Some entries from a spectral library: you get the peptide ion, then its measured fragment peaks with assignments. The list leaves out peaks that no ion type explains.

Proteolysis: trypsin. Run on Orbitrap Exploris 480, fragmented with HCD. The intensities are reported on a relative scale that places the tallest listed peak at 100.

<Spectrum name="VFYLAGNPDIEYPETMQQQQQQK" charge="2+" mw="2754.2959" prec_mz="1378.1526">
<mz>136.08 247.14 275.17 277.15 348.19 403.23 410.21 424.22 523.29 531.29 594.33 618.27 651.35 659.34 737.40 748.36 765.39 770.38 787.40 898.44 915.46 977.47 995.96 1046.50 1073.52 1090.56 1147.55 1202.57 1219.60 1276.58 1355.63 1356.62 1365.63 1373.65 1382.66 1536.71 1647.76 1648.71 1665.76 1778.84 1893.85 1973.89 1990.92 2104.96 2233.02</mz>
<height>6 13 3 4 3 4 26 6 9 8 11 7 8 9 5 25 22 4 11 4 13 5 11 10 5 6 14 4 8 4 4 8 5 100 6 38 4 4 28 9 4 6 52 4 4</height>
<annotation>"Y immonium" "b2" "y2" "internal YL" "internal YLA" "y3" "b3" "internal FYL" "b4" "y4" "b5" "internal PDIEY" "b6" "y5" "a7" "b7-NH3" "b7" "y6-NH3" "y6" "y7-NH3" "y7" "b9" "y16++" "y8" "b10-NH3" "b10" "y9" "b11-NH3" "b11" "y10" "y11-H2O" "y11-NH3" "b12-NH3" "y11" "b12" "y12" "y13-H2O" "y13-NH3" "y13" "y14" "y15" "y16-NH3" "y16" "y17" "y19"</annotation>
</Spectrum>
Estimated confidence: 99%